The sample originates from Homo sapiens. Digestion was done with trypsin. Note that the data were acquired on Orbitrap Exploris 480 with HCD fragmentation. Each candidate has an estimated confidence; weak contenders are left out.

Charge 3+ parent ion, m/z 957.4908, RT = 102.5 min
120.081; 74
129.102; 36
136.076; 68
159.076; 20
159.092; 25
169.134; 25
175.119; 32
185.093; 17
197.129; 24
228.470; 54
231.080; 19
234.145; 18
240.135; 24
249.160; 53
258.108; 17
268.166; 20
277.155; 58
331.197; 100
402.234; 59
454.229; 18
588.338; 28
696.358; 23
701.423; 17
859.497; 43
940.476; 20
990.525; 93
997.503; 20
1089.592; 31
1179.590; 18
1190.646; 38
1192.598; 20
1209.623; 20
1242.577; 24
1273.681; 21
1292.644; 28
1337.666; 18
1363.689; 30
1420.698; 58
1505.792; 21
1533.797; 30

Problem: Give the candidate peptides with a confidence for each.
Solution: IYFPIRDSWNAGIM[Oxidation]TVMSALSVAPSK
Match confidence: 0.99

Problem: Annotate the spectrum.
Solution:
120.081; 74 [immonium F]
129.102; 36 [y1-H2O]
136.076; 68 [immonium Y]
159.076; 20 [int. SA]
159.092; 25 [immonium W]
169.134; 25 [n/a]
175.119; 32 [n/a]
185.093; 17 [int. PS]
197.129; 24 [n/a]
228.470; 54 [n/a]
231.080; 19 [n/a]
234.145; 18 [y2]
240.135; 24 [n/a]
249.160; 53 [a2]
258.108; 17 [n/a]
268.166; 20 [int. VAP]
277.155; 58 [b2]
331.197; 100 [y3]
402.234; 59 [y4]
454.229; 18 [n/a]
588.338; 28 [y6]
696.358; 23 [n/a]
701.423; 17 [y7]
859.497; 43 [y9]
940.476; 20 [n/a]
990.525; 93 [y10]
997.503; 20 [b17-H2O^2]
1089.592; 31 [y11]
1179.590; 18 [n/a]
1190.646; 38 [y12]
1192.598; 20 [n/a]
1209.623; 20 [n/a]
1242.577; 24 [n/a]
1273.681; 21 [y13-CH4SO]
1292.644; 28 [b10]
1337.666; 18 [y13]
1363.689; 30 [b11]
1420.698; 58 [b12]
1505.792; 21 [a13]
1533.797; 30 [b13]

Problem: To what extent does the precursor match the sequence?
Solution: Using the theoretical m/z of 957.4908, one obtains an error of 0.0 ppm.

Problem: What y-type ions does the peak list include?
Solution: y2, y3, y4, y6, y7, y9, y10, y11, y12 and y13.